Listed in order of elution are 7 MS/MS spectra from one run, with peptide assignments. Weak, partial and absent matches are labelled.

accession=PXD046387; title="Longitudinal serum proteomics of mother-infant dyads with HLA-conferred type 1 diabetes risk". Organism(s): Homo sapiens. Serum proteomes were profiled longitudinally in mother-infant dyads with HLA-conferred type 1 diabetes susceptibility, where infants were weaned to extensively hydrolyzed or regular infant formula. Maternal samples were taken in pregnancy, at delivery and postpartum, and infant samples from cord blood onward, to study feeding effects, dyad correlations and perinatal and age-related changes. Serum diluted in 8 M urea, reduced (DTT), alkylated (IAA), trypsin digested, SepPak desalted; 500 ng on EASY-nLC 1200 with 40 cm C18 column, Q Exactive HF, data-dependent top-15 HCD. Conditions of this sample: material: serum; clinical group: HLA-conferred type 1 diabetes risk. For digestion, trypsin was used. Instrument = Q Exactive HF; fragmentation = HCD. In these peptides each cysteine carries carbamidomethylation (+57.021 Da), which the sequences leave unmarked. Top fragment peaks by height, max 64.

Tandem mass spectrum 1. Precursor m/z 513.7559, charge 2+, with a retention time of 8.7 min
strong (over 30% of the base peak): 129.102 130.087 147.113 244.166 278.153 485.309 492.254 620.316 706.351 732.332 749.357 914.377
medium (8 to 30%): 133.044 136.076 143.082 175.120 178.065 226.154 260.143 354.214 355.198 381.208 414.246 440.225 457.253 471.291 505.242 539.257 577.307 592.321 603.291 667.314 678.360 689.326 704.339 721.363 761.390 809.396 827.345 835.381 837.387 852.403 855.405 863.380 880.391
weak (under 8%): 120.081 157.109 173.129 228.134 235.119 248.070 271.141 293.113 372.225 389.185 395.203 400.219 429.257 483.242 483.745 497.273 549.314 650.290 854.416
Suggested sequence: RK(+43.01)EYEMK
Confidence: leaning
Also possible: (+43.01)-RKEYEMK - doubtful
The doubt is over which residue is modified.
Ions assigned for the first candidate: 749.357 -> b5, 147.113 -> y1, 129.102 -> y1-18, 278.153 -> y2, 130.087 -> y1-17, 732.332 -> b5-17, 620.316 -> b4, 457.253 -> b3, 721.363 -> a5, 136.076 -> Imm-Y, 880.391 -> b6, 603.291 -> b4-17, 852.403 -> a6, 863.380 -> b6-17, 505.242 -> precursor-17^2, 260.143 -> y2-18, 592.321 -> a4, 440.225 -> b3-17, 389.185 -> y3-18, 429.257 -> a3

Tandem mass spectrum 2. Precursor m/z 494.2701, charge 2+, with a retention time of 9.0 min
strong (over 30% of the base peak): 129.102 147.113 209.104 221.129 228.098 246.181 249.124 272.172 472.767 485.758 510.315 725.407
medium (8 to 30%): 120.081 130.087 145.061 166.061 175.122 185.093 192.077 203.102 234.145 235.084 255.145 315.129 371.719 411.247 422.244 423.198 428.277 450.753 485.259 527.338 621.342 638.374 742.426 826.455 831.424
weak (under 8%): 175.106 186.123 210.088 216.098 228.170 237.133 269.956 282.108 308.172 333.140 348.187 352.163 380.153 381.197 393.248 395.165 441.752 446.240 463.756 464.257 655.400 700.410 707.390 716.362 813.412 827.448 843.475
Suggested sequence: (+43.01)-TTSQVRPR
Confidence: fairly confident
Modified residues: carbamylation on the N-terminus
Formula: C39H70N16O14
Bond coverage: 7 of 7
Stretches of unproven order: none
Ions assigned: 725.407 -> y6-17, 272.172 -> y2, 510.315 -> y4-17, 485.758 -> precursor-17^2, 228.098 -> b2-18, 638.374 -> y5-17, 826.455 -> y7-17, 411.247 -> y3-17, 175.122 -> y1, 422.244 -> y7^2, 485.259 -> precursor-18^2, 742.426 -> y6, 145.061 -> b1, 428.277 -> y3, 255.145 -> y2-17, 371.719 -> y6^2, 527.338 -> y4, 315.129 -> b3-18, 716.362 -> b6, 843.475 -> y7, 813.412 -> b7, 655.400 -> y5, 333.140 -> b3

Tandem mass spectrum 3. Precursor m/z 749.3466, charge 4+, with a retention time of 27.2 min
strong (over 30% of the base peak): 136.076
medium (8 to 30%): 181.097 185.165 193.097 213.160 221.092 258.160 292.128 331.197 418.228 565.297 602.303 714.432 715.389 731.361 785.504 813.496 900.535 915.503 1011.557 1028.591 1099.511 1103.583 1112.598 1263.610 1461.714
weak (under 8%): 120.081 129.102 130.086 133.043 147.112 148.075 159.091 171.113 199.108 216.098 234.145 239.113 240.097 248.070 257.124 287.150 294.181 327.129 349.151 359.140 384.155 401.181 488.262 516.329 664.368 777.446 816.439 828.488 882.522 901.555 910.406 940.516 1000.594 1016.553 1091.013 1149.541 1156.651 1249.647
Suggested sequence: YGYQWVSEEHEEAHHTAYLVFSPSK
Confidence: confident
Modified residues: none
Formula: C138H188N34O42
Bond coverage: 14 of 24
Protein: Alpha-2-macroglobulin (A2M, P01023)
Cleavage: one end was not made by the enzyme
Stretches of unproven order: Y1-G2, Q4-V6, S7-H14
Ions assigned: 136.076 -> Imm-Y, 331.197 -> y3, 185.165 -> int. LV-28, 221.092 -> b2, 193.097 -> a2, 418.228 -> y4, 292.128 -> int. YQ, 565.297 -> y5, 1099.511 -> y19^2, 1011.557 -> y9, 1112.598 -> y10, 213.160 -> int. LV, 147.112 -> y1, 940.516 -> y8, 129.102 -> y1-18, 664.368 -> y6, 120.081 -> Imm-F, 159.091 -> Imm-W, 349.151 -> int. GYQ, 234.145 -> y2, 384.155 -> b3, 777.446 -> y7, 239.113 -> int. HT, 1249.647 -> y11, 130.086 -> y1-17

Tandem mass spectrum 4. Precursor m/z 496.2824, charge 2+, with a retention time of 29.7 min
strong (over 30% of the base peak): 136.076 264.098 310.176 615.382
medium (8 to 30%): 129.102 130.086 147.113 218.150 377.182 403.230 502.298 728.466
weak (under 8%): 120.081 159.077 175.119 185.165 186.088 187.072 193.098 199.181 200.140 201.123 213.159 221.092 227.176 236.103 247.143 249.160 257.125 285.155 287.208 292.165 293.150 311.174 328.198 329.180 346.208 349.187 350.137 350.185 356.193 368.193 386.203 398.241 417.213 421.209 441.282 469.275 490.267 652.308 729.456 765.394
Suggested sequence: (+43.01)-GYILVGQAK
Confidence: fairly confident
Modified residues: carbamylation on the N-terminus
Formula: C45H74N12O13
Bond coverage: 7 of 8
Protein: C4b-binding protein alpha chain (C4BPA, P04003)
Stretches of unproven order: G1-Y2
Ions assigned: 136.076 -> Imm-Y, 264.098 -> b2, 615.382 -> y6, 502.298 -> y5, 403.230 -> y4, 377.182 -> b3, 147.113 -> y1, 129.102 -> y1-18, 218.150 -> y2, 728.466 -> y7, 130.086 -> y1-17, 285.155 -> int. VGQ, 349.187 -> a3, 186.088 -> int. GQ, 199.181 -> int. IL-28, 236.103 -> a2, 257.125 -> int. GQA, 227.176 -> int. IL, 213.159 -> int. LV, 185.165 -> int. LV-28, 356.193 -> int. VGQA, 329.180 -> y3-17, 328.198 -> y3-18, 346.208 -> y3, 386.203 -> y4-17, 200.140 -> y2-18, 398.241 -> int. LVGQ, 490.267 -> b4, 201.123 -> y2-17

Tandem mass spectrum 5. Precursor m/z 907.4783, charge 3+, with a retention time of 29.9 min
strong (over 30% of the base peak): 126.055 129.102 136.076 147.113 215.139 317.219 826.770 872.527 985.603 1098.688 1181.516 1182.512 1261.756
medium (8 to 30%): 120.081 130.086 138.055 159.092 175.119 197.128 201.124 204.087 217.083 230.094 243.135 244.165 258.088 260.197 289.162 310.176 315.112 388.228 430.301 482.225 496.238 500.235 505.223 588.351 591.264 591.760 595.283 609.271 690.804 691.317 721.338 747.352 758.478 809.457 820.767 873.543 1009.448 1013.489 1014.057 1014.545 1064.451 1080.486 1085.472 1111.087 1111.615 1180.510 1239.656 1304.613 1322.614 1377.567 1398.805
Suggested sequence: ELPCGHTQTVQAHYILNGGTLLGLK
Confidence: confident
Modified residues: only the fixed ones
Formula: C120H194N34O36S
Bond coverage: 13 of 24
Protein: Alpha-2-macroglobulin (A2M, P01023)
Cleavage: one end was not made by the enzyme
Stretches of unproven order: E1-L2, P3-C4, G5-H6, T7-A12, G18-L21
Ions assigned: 215.139 -> a2, 985.603 -> y10, 1098.688 -> y11, 826.770 -> y23^3, 872.527 -> y9, 1261.756 -> y12, 147.113 -> y1, 129.102 -> y1-18, 317.219 -> y3, 136.076 -> Imm-Y, 130.086 -> y1-17, 758.478 -> y8, 430.301 -> y4, 1239.656 -> y23^2, 1014.057 -> y19^2, 1398.805 -> y13, 1322.614 -> b12, 243.135 -> b2, 260.197 -> y2, 721.338 -> b13-18^2, 1304.613 -> b12-18, 315.112 -> int. PCG, 1111.087 -> y21^2

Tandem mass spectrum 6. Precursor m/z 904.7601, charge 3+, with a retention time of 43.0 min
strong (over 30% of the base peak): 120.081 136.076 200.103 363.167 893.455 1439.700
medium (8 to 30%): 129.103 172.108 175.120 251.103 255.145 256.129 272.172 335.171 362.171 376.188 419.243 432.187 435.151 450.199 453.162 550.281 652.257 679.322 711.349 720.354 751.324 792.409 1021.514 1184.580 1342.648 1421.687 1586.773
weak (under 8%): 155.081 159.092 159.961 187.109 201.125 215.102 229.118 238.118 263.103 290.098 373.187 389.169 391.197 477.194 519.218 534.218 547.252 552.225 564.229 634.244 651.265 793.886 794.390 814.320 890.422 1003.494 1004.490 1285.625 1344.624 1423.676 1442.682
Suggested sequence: (+43.01)-GVYSSDVFDIFPGTYQTLEMFPR
Confidence: fairly confident
Modified residues: carbamylation on the N-terminus
Formula: C125H178N28O38S
Bond coverage: 18 of 22
Protein: Ceruloplasmin (CP, P00450)
Stretches of unproven order: G1-V2, S5-D6, F8-I10
Ions assigned: 1439.700 -> y12, 136.076 -> Imm-Y, 200.103 -> b2, 363.167 -> b3, 120.081 -> Imm-F, 893.455 -> y7, 1021.514 -> y8, 272.172 -> y2, 720.354 -> y12^2, 679.322 -> y5, 550.281 -> y4, 1184.580 -> y9, 1586.773 -> y13, 792.409 -> y6, 450.199 -> b4, 1342.648 -> y11, 453.162 -> int. YSSD, 419.243 -> y3, 652.257 -> b6, 1421.687 -> y12-18, 362.171 -> int. DVF, 751.324 -> b7, 251.103 -> int. YS, 256.129 -> int. PGT, 335.171 -> a3, 376.188 -> int. FDI, 172.108 -> a2, 711.349 -> y12-18^2, 175.120 -> y1, 432.187 -> b4-18, 255.145 -> y2-17, 634.244 -> b6-18, 794.390 -> y13^2 M+1, 263.103 -> int. FD, 155.081 -> int. PG, 519.218 -> b5-18, 1285.625 -> y10, 547.252 -> int. PGTYQ, 238.118 -> int. PGT-18, 290.098 -> int. SSD, 793.886 -> y13^2, 1004.490 -> y8-17, 389.169 -> int. SSDV, 215.102 -> int. DV, 201.125 -> int. DI-28, 187.109 -> int. DV-28, 229.118 -> int. DI

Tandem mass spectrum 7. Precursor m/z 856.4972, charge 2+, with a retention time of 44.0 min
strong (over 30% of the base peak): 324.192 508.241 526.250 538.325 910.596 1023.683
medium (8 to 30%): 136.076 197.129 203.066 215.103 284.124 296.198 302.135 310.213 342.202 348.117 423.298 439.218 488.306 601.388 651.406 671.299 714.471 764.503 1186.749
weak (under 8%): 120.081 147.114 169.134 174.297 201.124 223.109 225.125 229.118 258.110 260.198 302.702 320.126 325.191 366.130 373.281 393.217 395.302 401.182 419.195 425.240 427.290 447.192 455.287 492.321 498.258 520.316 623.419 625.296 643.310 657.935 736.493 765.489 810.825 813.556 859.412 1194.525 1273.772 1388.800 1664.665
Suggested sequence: (-18.01)-EIVDSYLPVILDIIK
Confidence: leaning
Ions assigned: 910.596 -> y8, 508.241 -> b5-18, 538.325 -> int. PVILD, 324.192 -> b3, 526.250 -> b5, 1023.683 -> y9, 284.124 -> int. VDS-18, 651.406 -> int. PVILDI, 439.218 -> b4, 215.103 -> int. VD, 310.213 -> int. LPV, 197.129 -> a2, 136.076 -> Imm-Y, 671.299 -> b6-18, 203.066 -> int. DS, 601.388 -> y5, 342.202 -> int. ILD, 302.135 -> int. VDS, 488.306 -> y4, 348.117 -> int. DSY-18, 714.471 -> y6, 296.198 -> a3, 423.298 -> int. LPVI, 1186.749 -> y10, 366.130 -> int. DSY, 373.281 -> y3, 1273.772 -> y11, 455.287 -> int. ILDI, 1388.800 -> y12, 147.114 -> y1, 260.198 -> y2, 498.258 -> a5, 225.125 -> b2, 813.556 -> y7, 229.118 -> int. LD, 201.124 -> int. LD-28